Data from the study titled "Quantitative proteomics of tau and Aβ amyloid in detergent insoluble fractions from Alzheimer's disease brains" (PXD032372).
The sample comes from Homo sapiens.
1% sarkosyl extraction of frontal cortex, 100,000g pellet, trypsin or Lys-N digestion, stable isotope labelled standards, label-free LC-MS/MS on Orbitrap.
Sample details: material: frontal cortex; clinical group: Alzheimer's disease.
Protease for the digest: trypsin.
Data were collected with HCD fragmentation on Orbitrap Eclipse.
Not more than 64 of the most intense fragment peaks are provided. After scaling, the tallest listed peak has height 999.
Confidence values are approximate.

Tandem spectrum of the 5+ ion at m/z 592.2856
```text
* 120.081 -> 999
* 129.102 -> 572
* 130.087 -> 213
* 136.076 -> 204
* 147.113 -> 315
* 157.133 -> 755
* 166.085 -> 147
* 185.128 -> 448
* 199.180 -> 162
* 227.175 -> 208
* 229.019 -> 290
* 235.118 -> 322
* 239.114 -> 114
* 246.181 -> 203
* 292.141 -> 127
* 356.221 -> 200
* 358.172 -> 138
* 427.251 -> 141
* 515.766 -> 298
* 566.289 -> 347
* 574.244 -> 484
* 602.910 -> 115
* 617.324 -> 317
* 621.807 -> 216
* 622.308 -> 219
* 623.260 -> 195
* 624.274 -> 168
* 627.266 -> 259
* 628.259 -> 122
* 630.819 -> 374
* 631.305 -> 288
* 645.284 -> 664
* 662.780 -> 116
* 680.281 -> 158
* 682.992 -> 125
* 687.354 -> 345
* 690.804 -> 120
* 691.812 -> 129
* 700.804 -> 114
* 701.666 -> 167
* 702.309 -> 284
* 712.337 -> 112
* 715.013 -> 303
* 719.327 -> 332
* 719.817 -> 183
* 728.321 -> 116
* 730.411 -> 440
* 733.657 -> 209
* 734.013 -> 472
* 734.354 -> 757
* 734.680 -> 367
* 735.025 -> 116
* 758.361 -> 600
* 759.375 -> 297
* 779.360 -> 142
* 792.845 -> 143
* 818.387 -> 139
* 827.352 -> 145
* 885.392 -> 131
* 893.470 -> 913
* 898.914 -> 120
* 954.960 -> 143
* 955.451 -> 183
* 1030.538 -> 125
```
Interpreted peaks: y1 +K = 147.11, y2 +V = 246.18, y5 +NEQ = 617.32, y6 +L = 730.41, y7 +Y = 893.47, y8 +H = 1030.54, y8^2 = 515.77, y9^2 +T = 566.29, y10^2 +E = 630.82, y11^2 +I = 687.35, y15^2 = 954.96, y16^3 +H(+57.02) = 701.67, y17^3 +P = 734.01, b2 +LA = 185.13, b7 = 758.36, b12^2 = 719.33, b13^2 +F = 792.85, y1-H2O = 129.10, y1-NH3 = 130.09, y10-H2O^2 = 621.81, y10-NH3^2 = 622.31, b16-H2O^2 = 955.45, a2 = 157.13, internal TH = 239.11, internal PH(+57.02) = 292.14, internal DKN = 358.17, internal PH(+57.02)LC(+57.02)D = 680.28, internal PH(+57.02)LC(+57.02)DF = 827.35, imm F = 120.08, imm Y = 136.08
Leading candidate: LATDKNDPH(+57.02)LC(+57.02)DFIETHYLNEQVK (likely)
Observed mass: 2956.392 Da